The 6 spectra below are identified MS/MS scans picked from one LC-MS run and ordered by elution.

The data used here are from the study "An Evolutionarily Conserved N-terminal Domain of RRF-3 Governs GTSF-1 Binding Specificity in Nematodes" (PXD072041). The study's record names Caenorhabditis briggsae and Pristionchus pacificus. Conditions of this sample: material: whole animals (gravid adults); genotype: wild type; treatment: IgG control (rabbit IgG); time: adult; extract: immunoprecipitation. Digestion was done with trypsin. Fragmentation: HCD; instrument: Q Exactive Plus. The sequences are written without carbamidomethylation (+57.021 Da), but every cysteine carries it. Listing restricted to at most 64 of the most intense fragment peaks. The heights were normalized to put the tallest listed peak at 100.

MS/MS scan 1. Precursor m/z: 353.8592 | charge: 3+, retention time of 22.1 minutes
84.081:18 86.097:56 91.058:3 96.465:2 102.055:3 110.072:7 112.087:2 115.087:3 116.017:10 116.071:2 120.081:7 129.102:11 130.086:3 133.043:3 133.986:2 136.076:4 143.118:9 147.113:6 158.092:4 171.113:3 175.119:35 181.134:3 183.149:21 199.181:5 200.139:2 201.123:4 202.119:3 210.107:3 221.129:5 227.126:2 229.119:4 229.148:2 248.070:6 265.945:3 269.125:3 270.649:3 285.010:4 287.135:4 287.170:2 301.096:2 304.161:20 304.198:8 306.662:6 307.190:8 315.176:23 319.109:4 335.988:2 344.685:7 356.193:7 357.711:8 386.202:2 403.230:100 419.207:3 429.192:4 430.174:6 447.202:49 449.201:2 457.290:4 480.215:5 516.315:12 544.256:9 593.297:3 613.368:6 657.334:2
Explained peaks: 175.119: y1 +R | 304.161: y2 +E | 403.230: y3 +V | 202.119: y3^2 | 516.315: y4 +I | 613.368: y5 +P | 307.190: y5^2 | 200.139: b2 +KA | 287.170: b3 +S | 447.202: b4 +C | 544.256: b5 +P | 657.334: b6 +I | 158.092: y1-NH3 | 287.135: y2-NH3 | 386.202: y3-NH3 | 429.192: b4-H2O | 430.174: b4-NH3 | 419.207: a4 | 201.123: int. VE-CO | 229.119: int. VE | 248.070: int. SC | 301.096: int. ASC-H2O | 319.109: int. ASC | 84.081: Imm-K-NH3 | 86.097: Imm-L/I | 102.055: Imm-E | 112.087: Imm-R-NH3 | 133.043: Imm-C(cam)
What it could be:
1. KASCPIVER (0.99)
PTMs: only the fixed ones
Protein's organism: Pristionchus pacificus

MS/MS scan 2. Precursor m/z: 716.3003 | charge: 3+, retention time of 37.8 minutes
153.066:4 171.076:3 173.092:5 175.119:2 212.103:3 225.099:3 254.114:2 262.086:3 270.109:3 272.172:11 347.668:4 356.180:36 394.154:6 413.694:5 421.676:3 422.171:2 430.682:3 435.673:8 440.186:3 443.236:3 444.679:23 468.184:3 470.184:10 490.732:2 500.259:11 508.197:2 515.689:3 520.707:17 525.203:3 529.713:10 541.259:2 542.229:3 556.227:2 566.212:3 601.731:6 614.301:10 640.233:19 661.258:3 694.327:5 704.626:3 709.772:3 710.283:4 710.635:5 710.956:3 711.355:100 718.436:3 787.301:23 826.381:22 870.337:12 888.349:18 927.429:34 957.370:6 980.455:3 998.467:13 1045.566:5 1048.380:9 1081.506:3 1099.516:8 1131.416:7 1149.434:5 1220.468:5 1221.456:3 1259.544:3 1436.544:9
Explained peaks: 175.119: y1 +R | 272.172: y2 +P | 443.236: y4 +GN | 500.259: y5 +G | 614.301: y6 +N | 711.355: y7 +P | 356.180: y7^2 | 826.381: y8 +D | 413.694: y8^2 | 927.429: y9 +T | 998.467: y10 +A | 1099.516: y11 +T | 1259.544: y12 +C | 225.099: b2 +HS | 468.184: b4 +DQ | 525.203: b5 +G | 640.233: b6 +D | 787.301: b7 +F | 394.154: b7^2 | 888.349: b8 +T | 444.679: b8^2 | 1048.380: b9 +C | 1149.434: b10 +T | 1220.468: b11 +A | 661.258: b12^2 +T | 1436.544: b13 +D | 694.327: y7-NH3 | 347.668: y7-NH3^2 | 980.455: y10-H2O | 490.732: y10-H2O^2 | 1081.506: y11-H2O | 541.259: y11-H2O^2 | 870.337: b8-H2O | 435.673: b8-H2O^2 | 515.689: b9-H2O^2 | 1131.416: b10-H2O | 566.212: b10-H2O^2 | 601.731: b11-H2O^2 | 709.772: b13-H2O^2 | 440.186: a4 | 173.092: int. TA | 212.103: int. PN | 262.086: int. TC
What it could be:
1. HSDQGDFTCTATDPNGGNPR (0.99)
PTMs: only the fixed ones
Protein's organism: Pristionchus pacificus

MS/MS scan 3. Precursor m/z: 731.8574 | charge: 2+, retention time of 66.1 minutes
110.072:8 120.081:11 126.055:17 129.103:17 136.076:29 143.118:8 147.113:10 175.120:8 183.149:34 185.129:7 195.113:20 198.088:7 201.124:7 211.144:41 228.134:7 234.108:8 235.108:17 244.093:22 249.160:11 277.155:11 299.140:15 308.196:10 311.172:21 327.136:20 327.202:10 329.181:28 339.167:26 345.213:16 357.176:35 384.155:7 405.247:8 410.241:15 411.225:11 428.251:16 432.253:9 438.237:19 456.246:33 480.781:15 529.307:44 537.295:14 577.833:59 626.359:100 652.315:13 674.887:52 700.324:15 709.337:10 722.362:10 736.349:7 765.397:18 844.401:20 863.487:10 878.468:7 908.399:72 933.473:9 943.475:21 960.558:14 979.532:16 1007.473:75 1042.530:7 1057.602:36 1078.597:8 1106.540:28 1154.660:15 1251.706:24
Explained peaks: 147.113: y1 +K | 736.349: y6 | 908.399: y8 +GD | 1007.473: y9 +V | 1106.540: y10 +V | 244.093: b3 +EGG | 357.176: b4 +L | 456.246: b5 +V | 129.103: y1-H2O | 844.401: y8-CH4SO | 943.475: y9-CH4SO | 339.167: b4-H2O | 438.237: b5-H2O | 329.181: a4 | 428.251: a5 | 228.134: int. GGL | 327.202: int. GGLV
What it could be:
1. EGGLVVGDVDEM[Oxidation]VK (0.90)
PTMs: oxidation on M12
Protein's organism: Pristionchus pacificus

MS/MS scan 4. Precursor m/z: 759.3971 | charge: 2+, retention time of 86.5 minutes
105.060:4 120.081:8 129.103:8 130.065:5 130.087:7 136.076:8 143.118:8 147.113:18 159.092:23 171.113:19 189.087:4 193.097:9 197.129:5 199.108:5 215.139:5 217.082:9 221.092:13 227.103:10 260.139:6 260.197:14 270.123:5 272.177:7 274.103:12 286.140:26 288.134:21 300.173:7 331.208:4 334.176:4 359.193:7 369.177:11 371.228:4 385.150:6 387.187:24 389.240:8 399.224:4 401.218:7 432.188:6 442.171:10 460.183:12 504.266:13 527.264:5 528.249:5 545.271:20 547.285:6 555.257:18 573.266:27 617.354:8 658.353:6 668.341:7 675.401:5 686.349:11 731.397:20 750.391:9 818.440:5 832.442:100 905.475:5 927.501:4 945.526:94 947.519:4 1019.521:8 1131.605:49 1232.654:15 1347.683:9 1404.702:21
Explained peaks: 147.113: y1 +K | 260.197: y2 +L | 389.240: y3 +E | 504.266: y4 +D | 617.354: y5 +L | 731.397: y6 +N | 832.442: y7 +T | 945.526: y8 +I | 1131.605: y9 +W | 1232.654: y10 +T | 1347.683: y11 +D | 1404.702: y12 +G | 171.113: b2 +IG | 286.140: b3 +D | 387.187: b4 +T | 573.266: b5 +W | 686.349: b6 +I | 129.103: y1-H2O | 130.087: y1-NH3 | 371.228: y3-H2O | 369.177: b4-H2O | 555.257: b5-H2O | 668.341: b6-H2O | 143.118: a2 | 359.193: a4 | 545.271: a5 | 658.353: a6 | 750.391: precursor-H2O^2 | 189.087: int. DT-CO | 197.129: int. IT-H2O | 215.139: int. IT | 217.082: int. DT | 260.139: int. TW-CO | 270.123: int. TW-H2O | 272.177: int. WI-CO | 274.103: int. GDT | 288.134: int. TW | 300.173: int. WI | 401.218: int. TWI | 460.183: int. GDTW | 159.092: Imm-W
What it could be:
1. IGDTWITNLDELK (0.99)
PTMs: none
Protein's organism: Pristionchus pacificus

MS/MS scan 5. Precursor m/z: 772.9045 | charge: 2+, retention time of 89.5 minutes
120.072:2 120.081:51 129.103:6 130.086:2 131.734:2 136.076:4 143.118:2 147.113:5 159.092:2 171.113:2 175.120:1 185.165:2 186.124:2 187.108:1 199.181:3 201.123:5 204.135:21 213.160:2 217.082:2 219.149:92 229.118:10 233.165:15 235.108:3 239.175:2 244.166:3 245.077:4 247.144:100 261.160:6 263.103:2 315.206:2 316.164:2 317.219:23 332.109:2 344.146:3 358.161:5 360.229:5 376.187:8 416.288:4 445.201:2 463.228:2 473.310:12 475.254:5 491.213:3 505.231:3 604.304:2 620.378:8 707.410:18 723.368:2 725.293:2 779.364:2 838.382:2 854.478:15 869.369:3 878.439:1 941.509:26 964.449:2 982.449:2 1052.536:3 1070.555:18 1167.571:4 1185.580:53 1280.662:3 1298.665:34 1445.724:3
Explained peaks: 147.113: y1 +K | 204.135: y2 +G | 317.219: y3 +L | 416.288: y4 +V | 473.310: y5 +G | 620.378: y6 +F | 707.410: y7 +S | 854.478: y8 +F | 941.509: y9 +S | 1070.555: y10 +E | 1185.580: y11 +D | 1298.665: y12 +I | 1445.724: y13 +F | 723.368: y13^2 | 247.144: b2 +VF | 360.229: b3 +I | 475.254: b4 +D | 604.304: b5 +E | 129.103: y1-H2O | 130.086: y1-NH3 | 186.124: y2-H2O | 187.108: y2-NH3 | 1052.536: y10-H2O | 1167.571: y11-H2O | 1280.662: y12-H2O | 219.149: a2 | 143.118: int. LG-CO | 171.113: int. LG | 185.165: int. VL-CO | 201.123: int. ID-CO | 213.160: int. VL | 217.082: int. ES | 229.118: int. ID | 233.165: int. FI-CO | 235.108: int. SF | 245.077: int. DE | 261.160: int. FI | 332.109: int. DES | 358.161: int. IDE | 376.187: int. FID | 505.231: int. FIDE | 120.081: Imm-F
What it could be:
1. VFIDESFSFGVLGK (0.99)
PTMs: none
Protein's organism: Pristionchus pacificus

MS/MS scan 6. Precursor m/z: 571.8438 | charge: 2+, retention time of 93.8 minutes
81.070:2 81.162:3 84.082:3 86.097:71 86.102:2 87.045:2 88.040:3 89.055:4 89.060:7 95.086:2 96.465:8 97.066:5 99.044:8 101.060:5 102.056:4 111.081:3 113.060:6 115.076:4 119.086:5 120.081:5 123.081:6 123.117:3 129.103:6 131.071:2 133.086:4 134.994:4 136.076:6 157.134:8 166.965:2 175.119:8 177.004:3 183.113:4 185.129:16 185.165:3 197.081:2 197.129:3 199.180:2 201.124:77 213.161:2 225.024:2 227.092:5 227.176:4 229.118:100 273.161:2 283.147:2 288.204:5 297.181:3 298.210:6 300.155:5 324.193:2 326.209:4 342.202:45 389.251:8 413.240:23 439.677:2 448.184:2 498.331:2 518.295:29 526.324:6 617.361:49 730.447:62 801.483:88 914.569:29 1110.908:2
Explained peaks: 175.119: y1 +R | 288.204: y2 +I | 389.251: y3 +T | 518.295: y4 +E | 617.361: y5 +V | 730.447: y6 +L | 801.483: y7 +A | 914.569: y8 +L | 229.118: b2 +DL | 342.202: b3 +L | 413.240: b4 +A | 526.324: b5 +L | 324.193: b3-H2O | 88.040: a1 | 201.124: a2 | 498.331: a5 | 157.134: int. LA-CO | 185.129: int. LA | 185.165: int. LV-CO | 199.180: int. LL-CO | 213.161: int. LV | 227.176: int. LL | 86.097: Imm-L/I | 102.056: Imm-E
What it could be:
1. DLLALVETIR (0.99)
PTMs: none
Protein's organism: Pristionchus pacificus